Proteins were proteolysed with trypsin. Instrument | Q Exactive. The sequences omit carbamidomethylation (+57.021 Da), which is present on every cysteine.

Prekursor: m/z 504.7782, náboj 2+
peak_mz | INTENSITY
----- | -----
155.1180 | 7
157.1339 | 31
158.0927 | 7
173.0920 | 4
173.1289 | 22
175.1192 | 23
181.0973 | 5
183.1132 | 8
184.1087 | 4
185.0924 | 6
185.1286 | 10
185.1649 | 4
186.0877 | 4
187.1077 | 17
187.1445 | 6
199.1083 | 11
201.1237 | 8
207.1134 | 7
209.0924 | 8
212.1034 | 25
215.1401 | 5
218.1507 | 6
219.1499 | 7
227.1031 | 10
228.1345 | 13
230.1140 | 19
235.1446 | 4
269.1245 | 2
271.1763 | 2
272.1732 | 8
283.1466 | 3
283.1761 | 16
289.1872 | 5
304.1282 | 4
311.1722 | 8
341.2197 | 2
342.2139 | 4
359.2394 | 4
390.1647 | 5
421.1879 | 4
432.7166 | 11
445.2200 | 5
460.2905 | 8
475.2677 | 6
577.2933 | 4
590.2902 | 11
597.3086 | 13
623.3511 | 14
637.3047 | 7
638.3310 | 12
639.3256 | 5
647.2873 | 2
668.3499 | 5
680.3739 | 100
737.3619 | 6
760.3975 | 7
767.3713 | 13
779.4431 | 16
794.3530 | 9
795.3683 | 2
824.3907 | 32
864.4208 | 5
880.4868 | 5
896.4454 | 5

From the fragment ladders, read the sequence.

The neutral mass is 1007.542 Da for the 2+ precursor at m/z 504.7782.

y series read C-terminus first; origin at water plus a proton (19.018):
y1 175.1192: +156.1014 = R
y3 359.2394: +184.1202 = a gap consistent with A + L/I
y4 460.2905: +101.0511 = T
y5 623.3511: +163.0606 = Y
y6 680.3739: +57.0228 = G
y7 779.4431: +99.0692 = V
y8 880.4868: +101.0437 = T
Step from the final y ion to the whole peptide (MH+): 128.06 = a gap consistent with Q, or A + G

Putting the steps together: (128.06 Da)TVGYT(184.1202 Da)R. This is not a full sequence.

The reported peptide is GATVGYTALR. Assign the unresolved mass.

The gap of 128.06 is GA, calculated 128.059.
The gap of 184.1202 is AL, calculated 184.121.
The whole peptide comes to 1007.540 Da, against 1007.542 measured.

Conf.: 99%
Explained peaks: y6 = 680.37, b3-H2O = 212.10, y1 = 175.12, b3 = 230.11, y7 = 779.44, y5 = 623.35, b4-H2O = 311.17, y4 = 460.29, y1-NH3 = 158.09, y8 = 880.49, y3 = 359.24, y3-NH3 = 342.21, y2-NH3 = 271.18